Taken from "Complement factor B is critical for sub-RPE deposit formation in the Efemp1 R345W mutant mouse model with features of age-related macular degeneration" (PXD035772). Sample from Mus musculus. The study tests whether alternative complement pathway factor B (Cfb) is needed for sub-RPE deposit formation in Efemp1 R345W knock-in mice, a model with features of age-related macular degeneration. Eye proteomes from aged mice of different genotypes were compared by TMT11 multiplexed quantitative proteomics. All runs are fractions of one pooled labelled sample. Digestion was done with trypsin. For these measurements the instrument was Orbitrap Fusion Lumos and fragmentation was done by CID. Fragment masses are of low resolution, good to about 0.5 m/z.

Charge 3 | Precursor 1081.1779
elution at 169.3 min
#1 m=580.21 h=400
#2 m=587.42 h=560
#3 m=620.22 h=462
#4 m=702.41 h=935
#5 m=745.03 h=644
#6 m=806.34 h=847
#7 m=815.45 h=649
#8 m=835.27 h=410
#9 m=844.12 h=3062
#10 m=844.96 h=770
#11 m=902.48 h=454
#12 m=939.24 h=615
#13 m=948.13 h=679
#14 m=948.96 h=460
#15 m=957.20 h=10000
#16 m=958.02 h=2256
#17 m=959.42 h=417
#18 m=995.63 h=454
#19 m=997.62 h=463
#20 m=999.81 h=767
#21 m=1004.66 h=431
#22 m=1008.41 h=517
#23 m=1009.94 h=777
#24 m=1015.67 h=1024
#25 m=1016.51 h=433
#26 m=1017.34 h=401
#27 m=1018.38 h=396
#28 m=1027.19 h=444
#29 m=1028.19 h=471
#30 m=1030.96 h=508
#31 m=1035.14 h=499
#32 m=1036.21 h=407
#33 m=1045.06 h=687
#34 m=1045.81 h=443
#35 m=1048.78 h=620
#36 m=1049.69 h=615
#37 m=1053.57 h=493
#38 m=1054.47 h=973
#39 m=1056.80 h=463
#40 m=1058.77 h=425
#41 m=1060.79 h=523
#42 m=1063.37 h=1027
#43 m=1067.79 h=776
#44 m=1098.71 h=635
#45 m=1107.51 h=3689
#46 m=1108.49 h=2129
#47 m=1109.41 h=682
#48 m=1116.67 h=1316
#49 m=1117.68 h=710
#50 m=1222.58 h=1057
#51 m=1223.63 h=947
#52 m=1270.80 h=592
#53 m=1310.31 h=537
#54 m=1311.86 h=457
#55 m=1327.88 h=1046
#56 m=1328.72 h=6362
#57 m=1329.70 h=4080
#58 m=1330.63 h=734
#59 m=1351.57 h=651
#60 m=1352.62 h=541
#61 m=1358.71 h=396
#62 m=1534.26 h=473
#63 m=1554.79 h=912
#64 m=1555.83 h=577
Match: (+229.16)-ELDDISLTPDPEPTHEDPNYLMANER as its M+1 isotope (prob. 85%)
Modified residues: a TMT 6/10/11-plex tag on the N-terminus | Molecular formula: C136[13C]4H215N34[15N]O51S | Matched intensity: 64% | Residues the ladder does not order: E1-D3, P9-D10, P11-E12, P13-H15, P18-R26
Identified fragments:
957.20 → y16²⁺
1328.72 → b10
1329.70 → b10 M+1
1107.51 → y9
844.12 → y14²⁺
1108.49 → y9 M+1
1116.67 → b8
1222.58 → y10
1327.88 → y23²⁺
1063.37 → y18²⁺
1015.67 → b7
1223.63 → y10 M+1
702.41 → b4
1554.79 → b12
1117.68 → b8 M+1
1351.57 → y11
815.45 → b5
1098.71 → b8-H2O
1555.83 → b12 M+1
587.42 → b3
1352.62 → y11 M+1
997.62 → b7-H2O
902.48 → b6
1016.51 → b7 M+1